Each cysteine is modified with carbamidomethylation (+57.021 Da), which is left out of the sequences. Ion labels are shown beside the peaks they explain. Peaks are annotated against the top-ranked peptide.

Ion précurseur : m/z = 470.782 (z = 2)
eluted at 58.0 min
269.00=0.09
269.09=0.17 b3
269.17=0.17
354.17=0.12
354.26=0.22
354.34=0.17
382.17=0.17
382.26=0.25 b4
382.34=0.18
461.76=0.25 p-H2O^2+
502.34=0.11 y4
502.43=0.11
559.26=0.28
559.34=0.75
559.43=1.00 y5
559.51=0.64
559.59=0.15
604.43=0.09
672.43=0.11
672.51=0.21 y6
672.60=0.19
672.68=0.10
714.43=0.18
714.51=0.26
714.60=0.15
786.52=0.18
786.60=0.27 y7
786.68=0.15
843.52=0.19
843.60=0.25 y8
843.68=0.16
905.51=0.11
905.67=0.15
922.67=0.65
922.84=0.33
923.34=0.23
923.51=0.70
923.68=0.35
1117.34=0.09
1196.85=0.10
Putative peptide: PGNLGTLIR
Est. probability: 90%
Lower-ranked matches: none found
Modified residues: none
Bonds covered: 5 of 8
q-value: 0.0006
Precursor neutral mass: 939.549 Da
Cleavage: one end was not made by the enzyme

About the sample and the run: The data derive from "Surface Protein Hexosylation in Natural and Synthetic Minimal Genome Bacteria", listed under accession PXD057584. The study covers Mycoplasmoides genitalium G37 and Mycoplasma mycoides subsp. capri str. GM12. Recorded for this sample: strain: JCVI-Syn3A; material: membrane-enriched cell fraction; genotype: synthetic minimal genome; medium: SP4 medium with 3 mg/mL maltose; time: stationary phase; extract: trypsin/Lys-C digest, C18 cleanup. The digesting enzyme was trypsin. Spectra from LTQ Orbitrap Velos Pro. Fragments were measured at unit resolution, so match them within 0.5 m/z.